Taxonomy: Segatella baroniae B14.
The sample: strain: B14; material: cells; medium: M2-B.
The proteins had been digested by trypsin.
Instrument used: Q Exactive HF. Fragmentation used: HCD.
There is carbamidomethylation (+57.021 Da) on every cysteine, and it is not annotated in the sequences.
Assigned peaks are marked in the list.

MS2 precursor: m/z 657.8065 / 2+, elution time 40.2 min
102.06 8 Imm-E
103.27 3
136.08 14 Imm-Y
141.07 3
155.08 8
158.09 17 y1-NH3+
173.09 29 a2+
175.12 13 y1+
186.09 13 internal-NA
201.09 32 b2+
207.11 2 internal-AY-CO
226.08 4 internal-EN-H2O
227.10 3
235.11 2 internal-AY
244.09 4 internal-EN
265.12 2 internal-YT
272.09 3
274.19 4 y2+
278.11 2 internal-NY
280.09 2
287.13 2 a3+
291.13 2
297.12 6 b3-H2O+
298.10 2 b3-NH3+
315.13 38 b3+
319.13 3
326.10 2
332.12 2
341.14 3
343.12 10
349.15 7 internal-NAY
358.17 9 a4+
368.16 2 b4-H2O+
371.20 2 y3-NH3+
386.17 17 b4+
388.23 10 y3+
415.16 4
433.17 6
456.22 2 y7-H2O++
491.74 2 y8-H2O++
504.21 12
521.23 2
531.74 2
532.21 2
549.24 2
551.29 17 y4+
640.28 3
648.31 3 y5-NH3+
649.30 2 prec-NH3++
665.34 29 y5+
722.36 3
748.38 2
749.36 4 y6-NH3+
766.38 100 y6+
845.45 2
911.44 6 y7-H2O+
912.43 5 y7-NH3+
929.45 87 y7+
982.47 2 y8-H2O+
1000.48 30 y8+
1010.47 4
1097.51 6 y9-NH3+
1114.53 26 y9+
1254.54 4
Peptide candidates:
1. AENAYTNYNVR: secure
Calculated monoisotopic mass: 1313.6000 Da
Precursor error: -1.2 ppm
Backbone bonds with an ion: 9 of 10
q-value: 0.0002
Protein match: 4-deoxy-L-threo-5-hexosulose-uronate ketol-isomerase (kduI, D8DVQ3)
Precursor neutral mass: 1313.598 Da